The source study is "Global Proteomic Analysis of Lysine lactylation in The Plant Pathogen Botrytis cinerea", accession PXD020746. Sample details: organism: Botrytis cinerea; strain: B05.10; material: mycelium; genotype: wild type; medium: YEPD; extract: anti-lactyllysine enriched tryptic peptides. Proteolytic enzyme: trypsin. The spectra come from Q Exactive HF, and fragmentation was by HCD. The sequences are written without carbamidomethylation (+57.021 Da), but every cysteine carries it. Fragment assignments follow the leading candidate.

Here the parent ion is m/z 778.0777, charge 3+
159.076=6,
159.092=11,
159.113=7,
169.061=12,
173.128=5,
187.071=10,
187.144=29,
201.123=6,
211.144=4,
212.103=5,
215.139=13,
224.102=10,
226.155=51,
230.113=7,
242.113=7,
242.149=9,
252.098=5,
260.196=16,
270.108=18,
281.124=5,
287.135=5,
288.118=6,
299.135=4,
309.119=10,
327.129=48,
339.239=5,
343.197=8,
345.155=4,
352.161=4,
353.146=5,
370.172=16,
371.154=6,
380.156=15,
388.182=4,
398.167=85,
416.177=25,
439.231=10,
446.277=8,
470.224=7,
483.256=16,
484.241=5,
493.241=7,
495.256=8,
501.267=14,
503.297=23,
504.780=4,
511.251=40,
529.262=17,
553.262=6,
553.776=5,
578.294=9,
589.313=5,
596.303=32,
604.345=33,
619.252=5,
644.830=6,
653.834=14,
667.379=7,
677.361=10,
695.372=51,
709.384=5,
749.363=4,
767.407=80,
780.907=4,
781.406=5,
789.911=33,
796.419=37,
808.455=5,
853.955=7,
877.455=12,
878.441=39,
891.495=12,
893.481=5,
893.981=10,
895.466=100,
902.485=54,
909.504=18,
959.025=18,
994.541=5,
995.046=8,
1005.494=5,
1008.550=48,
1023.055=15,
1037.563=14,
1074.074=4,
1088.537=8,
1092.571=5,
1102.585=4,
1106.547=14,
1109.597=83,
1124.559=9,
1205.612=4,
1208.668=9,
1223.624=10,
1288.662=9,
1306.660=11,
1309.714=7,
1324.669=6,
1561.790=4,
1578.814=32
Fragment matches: 895.47 y7, 398.17 b5-18, 1109.60 y9, 767.41 y6, 902.49 y16^2+, 226.16 internal PK, 1008.55 y8, 327.13 b4-18, 511.25 b6-18, 878.44 y7-17, 789.91 y14^2+, 604.35 y5, 596.30 internal PKPGDT, 1578.81 y14, 187.14 internal TI-28, 416.18 b5, 503.30 y4, 959.03 y17^2+, 270.11 b3-18, 529.26 b6, 260.20 y2, 1023.06 y19^2+, 653.83 b14-18^2+, 1106.55 b12-18, 501.27 a6, 215.14 internal TI, 877.46 y7-18, 169.06 b2-18, 159.09 W immonium, 1306.66 b14-18, 439.23 y7-18^2+, 1223.62 b13, 187.07 b2, 893.98 y16-18^2+ 13C, 1124.56 b12, 1208.67 y10, 242.15 internal IQ, 343.20 internal TIQ, 446.28 y3, 495.26 internal PKPGD, 995.05 y18^2+ 13C, 470.22 internal PGDTV, 230.11 internal TGA, 853.96 y15^2+, 1309.71 y11, 201.12 internal TV, 159.08 a2, 371.15 internal PGDT, 288.12 b3, 1324.67 b14, 994.54 y18^2+, 893.48 y16-18^2+, 173.13 internal TV-28, 1005.49 b11-18, 1092.57 y9-17, 287.14 internal GTGA, 781.41 y14-18^2+ 13C, 553.78 b12-18^2+, 212.10 internal TGA-18, 339.24 internal IPK, 1205.61 b13-18, 345.16 internal TGW, 211.14 internal IP, 1561.79 y14-17, 388.18 a5, 504.78 y8^2+, 780.91 y14-18^2+
Best candidate: EGTGAIPKPGDTVTIQYTGWLK
Probability: 0.99
Modified residues: none | Calculated monoisotopic mass: 2331.2111 Da | Measured neutral mass: 2331.211 Da